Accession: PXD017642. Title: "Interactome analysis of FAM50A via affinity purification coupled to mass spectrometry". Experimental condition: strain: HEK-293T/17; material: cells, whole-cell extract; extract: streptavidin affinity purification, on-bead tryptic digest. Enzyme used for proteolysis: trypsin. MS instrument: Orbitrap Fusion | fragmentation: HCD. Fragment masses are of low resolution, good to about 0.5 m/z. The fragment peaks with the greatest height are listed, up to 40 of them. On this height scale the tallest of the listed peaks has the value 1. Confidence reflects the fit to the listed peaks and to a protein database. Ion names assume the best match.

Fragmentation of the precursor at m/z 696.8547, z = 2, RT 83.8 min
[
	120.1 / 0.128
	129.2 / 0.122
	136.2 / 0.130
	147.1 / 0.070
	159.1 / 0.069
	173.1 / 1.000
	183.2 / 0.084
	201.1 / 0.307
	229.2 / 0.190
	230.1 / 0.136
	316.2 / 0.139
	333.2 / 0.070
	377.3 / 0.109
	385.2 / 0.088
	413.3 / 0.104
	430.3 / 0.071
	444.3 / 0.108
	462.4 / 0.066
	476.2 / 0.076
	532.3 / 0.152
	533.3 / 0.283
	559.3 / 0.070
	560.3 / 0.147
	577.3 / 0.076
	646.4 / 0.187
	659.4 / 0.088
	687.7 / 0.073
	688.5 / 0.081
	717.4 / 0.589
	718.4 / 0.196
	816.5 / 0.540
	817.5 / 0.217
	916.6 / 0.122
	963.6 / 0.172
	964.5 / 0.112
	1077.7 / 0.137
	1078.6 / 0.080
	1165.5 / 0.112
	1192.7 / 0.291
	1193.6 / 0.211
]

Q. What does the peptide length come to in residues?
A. The peptide has 13 residues.

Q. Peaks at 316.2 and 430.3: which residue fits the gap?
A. Spacing 114.1 -> asparagine (N), residue mass 114.0.

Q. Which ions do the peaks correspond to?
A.
m/z 147.1: y1+
m/z 333.2: y3+
m/z 462.4: y4+
m/z 533.3: y5+
m/z 646.4: y6+
m/z 717.4: y7+
m/z 816.5: y8+
m/z 963.6: y9+
m/z 1077.7: y10+
m/z 1192.7: y11+
m/z 201.1: b2+
m/z 316.2: b3+
m/z 430.3: b4+
m/z 577.3: b5+
m/z 129.2: y1-H2O+
m/z 444.3: y4-H2O+
m/z 183.2: b2-H2O+
m/z 413.3: b4-NH3+
m/z 559.3: b5-H2O+
m/z 560.3: b5-NH3+
m/z 659.4: b6-NH3+
m/z 173.1: a2+
m/z 120.1: immonium F
m/z 718.4: y7+ isotope
m/z 817.5: y8+ isotope
m/z 964.5: y9+ isotope
m/z 1078.6: y10+ isotope
m/z 1193.6: y11+ isotope

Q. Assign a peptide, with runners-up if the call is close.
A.
* TVDNFVALAT(fo)GEK: fairly high

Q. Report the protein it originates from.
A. Peptidyl-prolyl cis-trans isomerase B (PPIB, P23284), residues 72 to 84.

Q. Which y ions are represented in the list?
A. y1, y3, y4, y5, y6, y7, y8, y9, y10 and y11.

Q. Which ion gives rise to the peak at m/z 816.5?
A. m/z 816.5 is y8+: the last 8 residues (VALATGEK), charge 1+.